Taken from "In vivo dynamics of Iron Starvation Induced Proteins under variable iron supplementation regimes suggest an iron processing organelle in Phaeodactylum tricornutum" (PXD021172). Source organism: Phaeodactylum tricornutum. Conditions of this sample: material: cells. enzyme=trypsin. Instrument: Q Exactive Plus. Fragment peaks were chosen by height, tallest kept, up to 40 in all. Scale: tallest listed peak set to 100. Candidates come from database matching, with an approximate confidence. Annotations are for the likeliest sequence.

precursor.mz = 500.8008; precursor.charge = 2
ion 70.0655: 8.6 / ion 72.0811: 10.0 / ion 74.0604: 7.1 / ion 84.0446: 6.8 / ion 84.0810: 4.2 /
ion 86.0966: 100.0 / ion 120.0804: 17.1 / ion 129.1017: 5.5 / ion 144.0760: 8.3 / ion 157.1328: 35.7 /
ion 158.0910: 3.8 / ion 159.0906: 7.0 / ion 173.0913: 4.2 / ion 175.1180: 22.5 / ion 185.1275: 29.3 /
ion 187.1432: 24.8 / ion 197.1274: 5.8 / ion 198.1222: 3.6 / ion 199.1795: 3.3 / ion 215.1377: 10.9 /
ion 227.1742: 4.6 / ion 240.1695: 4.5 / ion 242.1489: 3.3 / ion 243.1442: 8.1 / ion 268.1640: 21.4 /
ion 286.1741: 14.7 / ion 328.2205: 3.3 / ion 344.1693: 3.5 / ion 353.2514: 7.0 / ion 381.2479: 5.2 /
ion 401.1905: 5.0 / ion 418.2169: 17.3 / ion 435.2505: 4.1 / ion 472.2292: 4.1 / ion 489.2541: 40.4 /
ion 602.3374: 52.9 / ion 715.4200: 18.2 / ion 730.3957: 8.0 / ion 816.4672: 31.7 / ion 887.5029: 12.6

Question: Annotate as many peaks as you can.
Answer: 74.0604 Imm-T; 86.0966 Imm-L/I; 157.1328 a(2)+; 158.0910 y(1)-NH3+; 159.0906 Imm-W; 173.0913 internal AT; 175.1180 y(1)+; 185.1275 b(2)+; 187.1432 internal TL-CO; 197.1274 internal TL-H2O; 199.1795 internal LL-CO; 215.1377 internal TL; 227.1742 internal LL; 242.1489 internal LAG; 268.1640 b(3)-H2O+; 286.1741 b(3)+; 328.2205 internal TLL; 344.1693 y(2)-NH3+; 381.2479 b(4)-H2O+; 401.1905 y(3)-NH3+; 418.2169 y(3)+; 435.2505 y(8)-H2O++; 472.2292 y(4)-NH3+; 489.2541 y(4)+; 602.3374 y(5)+; 715.4200 y(6)+; 816.4672 y(7)+; 887.5029 y(8)+

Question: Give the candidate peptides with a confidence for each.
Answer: LATLLAGWR [99%]

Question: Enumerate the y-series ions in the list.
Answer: y1, y3, y4, y5, y6, y7 and y8.

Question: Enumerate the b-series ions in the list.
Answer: b2 and b3.

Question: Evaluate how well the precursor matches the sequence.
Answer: The error is +0.5 ppm relative to the theoretical m/z of 500.8006.